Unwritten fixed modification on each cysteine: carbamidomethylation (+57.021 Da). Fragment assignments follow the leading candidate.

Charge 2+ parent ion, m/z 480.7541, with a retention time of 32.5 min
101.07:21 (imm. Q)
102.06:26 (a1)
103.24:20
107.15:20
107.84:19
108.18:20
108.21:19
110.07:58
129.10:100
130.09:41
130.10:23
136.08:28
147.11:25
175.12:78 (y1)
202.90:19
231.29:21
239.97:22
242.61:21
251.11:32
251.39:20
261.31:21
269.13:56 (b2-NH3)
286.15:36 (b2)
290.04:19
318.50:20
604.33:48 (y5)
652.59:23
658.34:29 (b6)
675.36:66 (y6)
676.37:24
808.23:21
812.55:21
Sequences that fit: {"ERAPFGQR": "98%"}
Modified residues: none
Chemical formula: C41H65N15O12
Monoisotopic mass: 959.4937 Da
Precursor error: -0.1 ppm
Intensity explained: 35%
Taxon: Bordetella bronchiseptica
Precursor neutral mass: 959.494 Da
Order not shown by the fragments: E1-R2, P4-G6

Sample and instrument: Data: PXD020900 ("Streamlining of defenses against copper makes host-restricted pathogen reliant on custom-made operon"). Source species: Bordetella bronchiseptica. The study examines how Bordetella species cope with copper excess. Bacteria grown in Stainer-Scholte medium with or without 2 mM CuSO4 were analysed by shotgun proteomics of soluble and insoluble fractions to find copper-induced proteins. Sample details: material: cells; medium: Stainer-Scholte medium. Digestion protease: trypsin. Instrument used: Q Exactive.